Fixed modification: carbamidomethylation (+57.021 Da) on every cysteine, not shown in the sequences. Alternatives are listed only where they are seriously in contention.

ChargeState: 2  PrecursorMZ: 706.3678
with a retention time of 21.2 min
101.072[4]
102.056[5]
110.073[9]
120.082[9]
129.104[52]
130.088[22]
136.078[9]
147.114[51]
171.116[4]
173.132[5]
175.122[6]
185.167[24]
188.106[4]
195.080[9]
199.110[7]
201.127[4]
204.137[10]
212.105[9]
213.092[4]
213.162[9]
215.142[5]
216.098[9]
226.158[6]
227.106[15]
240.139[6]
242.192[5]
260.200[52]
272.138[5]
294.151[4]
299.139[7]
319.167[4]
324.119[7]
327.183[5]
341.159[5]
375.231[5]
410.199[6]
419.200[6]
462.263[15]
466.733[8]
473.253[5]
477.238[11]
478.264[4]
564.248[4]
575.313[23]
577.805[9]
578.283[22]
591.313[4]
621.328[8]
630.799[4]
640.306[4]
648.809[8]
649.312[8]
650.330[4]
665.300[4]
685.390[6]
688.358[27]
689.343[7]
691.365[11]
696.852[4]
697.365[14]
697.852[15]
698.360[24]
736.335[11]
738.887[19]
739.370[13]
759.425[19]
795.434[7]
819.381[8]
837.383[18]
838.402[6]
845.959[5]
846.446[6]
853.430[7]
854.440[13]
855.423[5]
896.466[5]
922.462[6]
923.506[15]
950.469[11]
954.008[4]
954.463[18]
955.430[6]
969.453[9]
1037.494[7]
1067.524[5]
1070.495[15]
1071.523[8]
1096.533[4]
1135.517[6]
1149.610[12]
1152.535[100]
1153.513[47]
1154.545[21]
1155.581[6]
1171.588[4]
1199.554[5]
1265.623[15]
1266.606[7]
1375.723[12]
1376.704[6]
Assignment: RDYETATLSDIK
Certainty: near certain
Alternative assignments: none
Chemical formula: C60H98N16O23; Monoisotopic mass: 1410.6991 Da; Error: +15.6 ppm; Bonds covered: 9 of 11; Protein: Alpha-actinin-4 (ACTN4, O43707); Protein positions: 439-450; Organism: Homo sapiens; Measured neutral mass: 1410.721 Da
Assignments: [(147.114, "y1"), (260.200, "y2"), (375.231, "y3"), (462.263, "y4"), (272.138, "b2"), (564.248, "b4"), (665.300, "b5"), (736.335, "b6"), (837.383, "b7"), (419.200, "b7²⁺"), (950.469, "b8"), (1037.494, "b9"), (1152.535, "b10"), (1265.623, "b11"), (129.104, "y1-H2O"), (130.088, "y1-NH3"), (242.192, "y2-H2O"), (819.381, "b7-H2O"), (466.733, "b8-H2O²⁺"), (697.365, "precursor-H2O²⁺"), (697.852, "precursor-NH3²⁺"), (102.056, "E immonium"), (136.078, "Y immonium"), (698.360, "precursor-NH3²⁺ 13C")]

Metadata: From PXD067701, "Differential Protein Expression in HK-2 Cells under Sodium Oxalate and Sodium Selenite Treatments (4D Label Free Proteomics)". Taxonomy: Homo sapiens. Sample details: strain: HK-2; material: cells. The digest was prepared with trypsin. Mass spectrometer: Q Exactive. Fragmentation method: HCD.